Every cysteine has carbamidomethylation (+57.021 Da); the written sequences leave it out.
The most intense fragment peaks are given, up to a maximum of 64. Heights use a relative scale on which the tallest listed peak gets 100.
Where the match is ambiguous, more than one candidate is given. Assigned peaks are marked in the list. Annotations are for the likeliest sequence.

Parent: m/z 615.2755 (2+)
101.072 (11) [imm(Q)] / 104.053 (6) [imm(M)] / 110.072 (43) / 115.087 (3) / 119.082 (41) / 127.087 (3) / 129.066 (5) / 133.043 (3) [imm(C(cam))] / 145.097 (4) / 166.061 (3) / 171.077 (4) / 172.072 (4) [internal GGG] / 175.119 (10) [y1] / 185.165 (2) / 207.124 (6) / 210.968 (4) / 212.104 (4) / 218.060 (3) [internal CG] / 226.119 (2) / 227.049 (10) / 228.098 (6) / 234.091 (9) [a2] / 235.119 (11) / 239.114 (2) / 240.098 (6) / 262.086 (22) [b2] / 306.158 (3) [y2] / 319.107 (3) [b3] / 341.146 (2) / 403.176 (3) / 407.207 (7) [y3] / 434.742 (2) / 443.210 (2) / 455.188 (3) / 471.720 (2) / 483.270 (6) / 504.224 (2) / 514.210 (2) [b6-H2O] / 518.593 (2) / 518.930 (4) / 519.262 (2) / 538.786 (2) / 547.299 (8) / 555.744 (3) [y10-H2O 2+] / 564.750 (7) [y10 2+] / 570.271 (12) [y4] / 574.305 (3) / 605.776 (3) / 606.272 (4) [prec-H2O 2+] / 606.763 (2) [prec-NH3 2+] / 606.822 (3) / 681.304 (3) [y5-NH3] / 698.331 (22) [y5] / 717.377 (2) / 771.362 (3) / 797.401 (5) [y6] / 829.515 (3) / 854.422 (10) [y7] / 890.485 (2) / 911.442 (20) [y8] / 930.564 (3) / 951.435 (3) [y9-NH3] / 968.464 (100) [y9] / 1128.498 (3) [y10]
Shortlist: {"TCGGGVQYTMR": "99%"}
Modified residues: only the fixed ones | Molecular formula: C49H80N16O17S2 | Explained intensity: 56% | Cleavages seen: 10 of 10 | Taxon: Homo sapiens | Neutral mass: 1228.536 Da

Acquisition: Species sampled: Homo sapiens. The proteins underwent trypsin digestion. Fragmented by HCD.